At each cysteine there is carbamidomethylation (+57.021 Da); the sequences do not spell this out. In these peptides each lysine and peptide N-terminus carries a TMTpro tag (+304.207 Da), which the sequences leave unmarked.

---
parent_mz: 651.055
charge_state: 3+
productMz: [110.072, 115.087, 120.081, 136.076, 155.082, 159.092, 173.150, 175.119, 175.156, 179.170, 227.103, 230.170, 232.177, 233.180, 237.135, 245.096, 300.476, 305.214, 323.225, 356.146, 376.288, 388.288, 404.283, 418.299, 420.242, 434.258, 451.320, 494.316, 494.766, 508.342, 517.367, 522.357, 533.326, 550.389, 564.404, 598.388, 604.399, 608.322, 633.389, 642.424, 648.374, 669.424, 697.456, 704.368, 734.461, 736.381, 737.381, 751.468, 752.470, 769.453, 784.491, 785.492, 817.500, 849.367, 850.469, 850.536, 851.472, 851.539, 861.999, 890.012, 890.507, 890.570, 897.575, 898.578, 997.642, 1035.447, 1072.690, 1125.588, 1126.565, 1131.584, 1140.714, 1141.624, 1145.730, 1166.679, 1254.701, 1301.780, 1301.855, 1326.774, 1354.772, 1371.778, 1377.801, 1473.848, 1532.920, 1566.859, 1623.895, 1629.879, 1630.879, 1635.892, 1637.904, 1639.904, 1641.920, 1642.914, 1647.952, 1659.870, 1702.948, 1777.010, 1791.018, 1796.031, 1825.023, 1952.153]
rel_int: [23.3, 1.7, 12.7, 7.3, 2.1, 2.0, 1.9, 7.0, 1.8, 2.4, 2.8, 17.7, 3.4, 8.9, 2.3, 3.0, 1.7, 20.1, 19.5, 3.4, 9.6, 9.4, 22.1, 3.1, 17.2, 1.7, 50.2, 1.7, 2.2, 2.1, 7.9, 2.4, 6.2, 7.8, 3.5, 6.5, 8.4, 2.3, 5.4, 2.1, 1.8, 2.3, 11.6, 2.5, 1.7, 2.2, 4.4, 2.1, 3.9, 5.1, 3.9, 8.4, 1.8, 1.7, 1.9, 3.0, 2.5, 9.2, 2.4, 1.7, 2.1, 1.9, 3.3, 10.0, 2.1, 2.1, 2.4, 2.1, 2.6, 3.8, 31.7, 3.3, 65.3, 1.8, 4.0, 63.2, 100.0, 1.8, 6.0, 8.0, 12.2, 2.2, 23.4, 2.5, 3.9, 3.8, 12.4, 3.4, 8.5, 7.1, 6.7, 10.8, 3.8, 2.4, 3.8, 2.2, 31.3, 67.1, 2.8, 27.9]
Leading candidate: DIPRPEELVFK
Confidence in the match: 0.90
PTMs: only the fixed ones; Calculated monoisotopic mass: 1950.1435 Da; Bond coverage: 6 of 10; Protein: Peroxisomal carnitine O-octanoyltransferase (CROT, A0A9F2N7C4); Residues: 361-371
Fragment annotation: 451.320 [y_1]; 305.214 [tag ion]; 420.242 [b_1]; 120.081 [immonium F]; 697.456 [y_3]; 598.388 [y_2]; 533.326 [b_2]; 769.453 [b_4-17]; 1254.701 [b_8]; 1141.624 [b_7]

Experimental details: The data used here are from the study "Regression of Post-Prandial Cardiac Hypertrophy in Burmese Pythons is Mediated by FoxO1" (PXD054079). Origin (species): Python bivittatus. Enzymatic digestion was performed using trypsin. Mass spectrometer: Q Exactive HF-X. Where isotope peaks gave a fragment's charge, it was converted to its singly charged m/z.